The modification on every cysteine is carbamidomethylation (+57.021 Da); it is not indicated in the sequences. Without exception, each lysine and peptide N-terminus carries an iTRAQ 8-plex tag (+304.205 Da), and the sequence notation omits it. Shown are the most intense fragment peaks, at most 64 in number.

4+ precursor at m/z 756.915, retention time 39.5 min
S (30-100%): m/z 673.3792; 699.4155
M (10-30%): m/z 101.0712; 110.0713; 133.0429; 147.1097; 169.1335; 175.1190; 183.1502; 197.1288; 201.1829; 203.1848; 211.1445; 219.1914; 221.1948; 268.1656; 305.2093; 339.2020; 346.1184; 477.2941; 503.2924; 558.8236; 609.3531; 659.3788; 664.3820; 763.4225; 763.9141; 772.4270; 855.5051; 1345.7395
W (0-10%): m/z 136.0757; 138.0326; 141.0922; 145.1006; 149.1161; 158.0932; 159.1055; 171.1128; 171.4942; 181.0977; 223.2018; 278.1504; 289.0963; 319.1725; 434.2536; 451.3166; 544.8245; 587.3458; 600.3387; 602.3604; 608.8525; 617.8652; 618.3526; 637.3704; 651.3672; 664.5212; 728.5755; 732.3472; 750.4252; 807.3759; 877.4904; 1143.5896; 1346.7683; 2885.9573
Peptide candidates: {"KSEYTQPTPIQCQGVPVALSGR": 0.99}
PTMs: only the fixed ones
Chemical formula: C118[13C]14H218N36[15N]2O40S
Monoisotopic mass: 3023.6324 Da
Intensity explained: 67%
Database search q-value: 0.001
From protein: ATP-dependent RNA helicase DDX42 (DDX42, A0A452EKZ7)
Position in protein: 270-291
Neutral mass: 3023.631 Da
Fragment ions: 101.0712 immonium Q; 133.0429 immonium C(cam); 136.0757 immonium Y; 158.0932 y1-NH3; 169.1335 int. VP-CO; 171.1128 int. VA; 175.1190 y1; 183.1502 int. PI-CO; 197.1288 int. VP; 211.1445 int. PI; 268.1656 int. PVA; 289.0963 int. QC; 305.2093 cleaved tag; 319.1725 y3; 339.2020 int. PIQ; 346.1184 int. CQG; 477.2941 b3++; 503.2924 y5; 558.8236 b4++; 600.3387 b5-H2O++; 602.3604 y6; 609.3531 b5++; 664.3820 b6-H2O++; 673.3792 b6++; 699.4155 y7; 763.4225 b8-H2O++; 763.9141 b8-NH3++; 772.4270 b8++; 855.5051 y9; 877.4904 b10++; 1143.5896 y11; 1345.7395 b6

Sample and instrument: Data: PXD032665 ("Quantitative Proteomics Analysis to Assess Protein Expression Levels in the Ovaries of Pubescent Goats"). Taxonomy: Capra hircus. Sample details: strain: Anhui white goat; material: ovary; itraq mix: prepubertal and pubertal ovaries. The peptides result from digestion with trypsin. MS used: Q Exactive HF.